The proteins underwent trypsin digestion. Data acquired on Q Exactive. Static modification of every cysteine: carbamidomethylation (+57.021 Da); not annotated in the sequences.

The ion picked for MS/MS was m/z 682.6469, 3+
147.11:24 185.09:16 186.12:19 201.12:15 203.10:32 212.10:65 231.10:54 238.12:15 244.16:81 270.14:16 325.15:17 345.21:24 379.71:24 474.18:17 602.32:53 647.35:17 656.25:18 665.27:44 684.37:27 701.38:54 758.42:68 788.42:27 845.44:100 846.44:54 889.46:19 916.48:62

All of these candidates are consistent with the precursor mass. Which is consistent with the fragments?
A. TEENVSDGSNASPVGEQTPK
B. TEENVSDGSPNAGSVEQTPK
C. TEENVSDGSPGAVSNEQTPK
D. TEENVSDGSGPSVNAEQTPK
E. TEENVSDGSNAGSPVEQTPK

Final answer: B, TEENVSDGSPNAGSVEQTPK.

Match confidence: 99%
Identified fragments: 147.11 (y1), 185.09 (SP internal), 203.10 (a2), 212.10 (PN internal), 231.10 (b2), 244.16 (y2), 345.21 (y3), 474.18 (b4), 602.32 (y5), 701.38 (y6), 788.42 (y7), 845.44 (y8), 916.48 (y9)